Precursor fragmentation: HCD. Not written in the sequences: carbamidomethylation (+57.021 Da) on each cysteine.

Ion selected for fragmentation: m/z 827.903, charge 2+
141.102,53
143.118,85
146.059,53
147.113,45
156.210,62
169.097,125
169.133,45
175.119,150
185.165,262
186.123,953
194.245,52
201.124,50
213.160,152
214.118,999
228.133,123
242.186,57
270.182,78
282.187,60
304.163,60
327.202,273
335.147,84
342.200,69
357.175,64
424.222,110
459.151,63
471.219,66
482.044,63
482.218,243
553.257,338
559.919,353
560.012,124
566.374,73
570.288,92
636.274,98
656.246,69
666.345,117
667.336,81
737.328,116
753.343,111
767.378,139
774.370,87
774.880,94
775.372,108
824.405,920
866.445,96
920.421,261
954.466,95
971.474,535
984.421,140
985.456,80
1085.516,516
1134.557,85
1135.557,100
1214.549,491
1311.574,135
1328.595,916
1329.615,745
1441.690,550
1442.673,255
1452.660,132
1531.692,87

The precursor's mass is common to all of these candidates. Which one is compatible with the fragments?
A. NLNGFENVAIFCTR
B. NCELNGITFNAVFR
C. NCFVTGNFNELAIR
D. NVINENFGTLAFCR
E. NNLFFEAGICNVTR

Candidate D, NVINENFGTLAFCR. Counting the matched b and y ions gives 4 for A, 1 for B, 1 for C, 15 for D and 1 for E.

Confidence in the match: 0.99
Peak annotations:
175.119	y1
185.165	int VI-28
186.123	a2
213.160	int VI
214.118	b2
228.133	int IN
327.202	b3
335.147	y2
357.175	int INE
424.222	b4-17
471.219	int INEN
482.218	y3
553.257	y4
570.288	b5
666.345	y5
767.378	y6
824.405	y7
954.466	y8-17
971.474	y8
1085.516	y9
1214.549	y10
1311.574	y11-17
1328.595	y11
1441.690	y12